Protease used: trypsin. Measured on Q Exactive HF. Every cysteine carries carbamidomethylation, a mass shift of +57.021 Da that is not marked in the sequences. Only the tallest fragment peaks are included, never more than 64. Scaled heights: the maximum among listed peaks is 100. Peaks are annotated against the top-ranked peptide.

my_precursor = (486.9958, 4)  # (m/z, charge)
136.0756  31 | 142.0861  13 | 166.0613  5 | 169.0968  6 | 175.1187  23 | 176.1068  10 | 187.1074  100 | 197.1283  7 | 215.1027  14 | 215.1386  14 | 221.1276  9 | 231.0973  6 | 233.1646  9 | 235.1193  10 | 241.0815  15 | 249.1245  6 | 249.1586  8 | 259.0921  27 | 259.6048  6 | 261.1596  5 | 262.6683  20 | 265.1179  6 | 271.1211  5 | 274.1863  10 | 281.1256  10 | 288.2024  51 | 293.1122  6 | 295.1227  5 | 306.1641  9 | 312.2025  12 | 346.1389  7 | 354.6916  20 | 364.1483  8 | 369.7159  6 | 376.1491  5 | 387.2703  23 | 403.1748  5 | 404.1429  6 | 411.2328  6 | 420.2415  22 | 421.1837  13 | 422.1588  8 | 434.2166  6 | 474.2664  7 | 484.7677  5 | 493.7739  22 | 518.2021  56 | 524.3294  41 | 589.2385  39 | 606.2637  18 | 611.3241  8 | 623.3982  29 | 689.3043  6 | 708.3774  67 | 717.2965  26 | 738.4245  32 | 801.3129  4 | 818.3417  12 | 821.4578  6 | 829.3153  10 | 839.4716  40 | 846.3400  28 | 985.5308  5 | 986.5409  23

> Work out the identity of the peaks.
175.1187 y1
187.1074 int(DV-CO)
215.1027 int(DV)
221.1276 int(FT-CO)
233.1646 int(IF-CO)
249.1245 int(FT)
259.6048 b4++
261.1596 int(IF)
262.6683 y4++
271.1211 b2-NH3
274.1863 y2
295.1227 b5++
312.2025 y5++
346.1389 int(FTD-H2O)
364.1483 int(FTD)
369.7159 y6++
387.2703 y3
403.1748 b3
411.2328 y7-H2O++
420.2415 y7++
484.7677 y8-H2O++
493.7739 y8++
518.2021 b4
524.3294 y4
589.2385 b5
623.3982 y5
689.3043 a6
717.2965 b6
738.4245 y6
818.3417 a7
821.4578 y7-H2O
829.3153 b7-NH3
839.4716 y7
846.3400 b7
986.5409 y8

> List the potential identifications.
MRDDAQEIFTDVHIVR
How sure: 99%
Lower-ranked matches: -

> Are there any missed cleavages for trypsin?
After R2; 1 in total.

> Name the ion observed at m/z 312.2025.
m/z 312.2025 represents y5++, namely the last 5 residues (VHIVR), charge 2+.

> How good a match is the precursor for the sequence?
The calculated m/z equals 486.9954; accordingly, the error equals +0.9 ppm.